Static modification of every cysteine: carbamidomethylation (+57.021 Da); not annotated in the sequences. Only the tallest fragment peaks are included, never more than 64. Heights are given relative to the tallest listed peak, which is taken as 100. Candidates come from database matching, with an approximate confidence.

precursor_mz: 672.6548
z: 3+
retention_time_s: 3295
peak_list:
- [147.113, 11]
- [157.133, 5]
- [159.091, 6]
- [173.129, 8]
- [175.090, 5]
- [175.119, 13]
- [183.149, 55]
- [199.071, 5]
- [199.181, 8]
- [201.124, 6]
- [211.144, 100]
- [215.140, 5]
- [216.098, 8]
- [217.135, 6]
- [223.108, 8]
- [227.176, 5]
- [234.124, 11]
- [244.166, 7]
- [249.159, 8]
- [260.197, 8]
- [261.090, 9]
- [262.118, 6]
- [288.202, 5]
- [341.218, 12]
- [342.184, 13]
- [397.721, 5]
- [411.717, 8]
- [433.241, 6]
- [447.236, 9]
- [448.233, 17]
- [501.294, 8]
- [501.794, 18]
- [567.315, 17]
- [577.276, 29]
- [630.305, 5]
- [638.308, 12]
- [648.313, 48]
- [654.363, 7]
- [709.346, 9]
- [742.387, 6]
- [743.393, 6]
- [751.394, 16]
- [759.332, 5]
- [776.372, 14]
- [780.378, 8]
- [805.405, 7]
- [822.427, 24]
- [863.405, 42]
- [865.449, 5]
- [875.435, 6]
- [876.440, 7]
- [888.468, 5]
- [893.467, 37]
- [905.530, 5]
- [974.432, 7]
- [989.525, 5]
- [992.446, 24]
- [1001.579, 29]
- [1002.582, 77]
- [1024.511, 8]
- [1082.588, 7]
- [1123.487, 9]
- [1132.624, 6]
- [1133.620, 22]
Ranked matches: {"GIHCGLLAAMESQAECLR": "99%"}
Modified residues: only the fixed ones
Elemental formula: C82H138N26O27S3
Error: +1.9 ppm
Intensity explained: 36%
Neutral mass: 2014.943 Da
Explained peaks:
175.12 y1
288.20 y2
411.72 b8^2
447.24 b9^2
448.23 y3
577.28 y4
630.31 y5-H2O
638.31 b6
648.31 y5
751.39 b7
776.37 y6
822.43 b8
863.41 y7
893.47 b9
974.43 y8-H2O
992.45 y8
1024.51 b10
1123.49 y9

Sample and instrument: Sample source (organism): Psylliodes chrysocephalus. Recorded for this sample: material: whole body, adult females (pool of 4). Proteolytic enzyme: trypsin. Mass spectrometer: Q Exactive. Fragmentation method: HCD.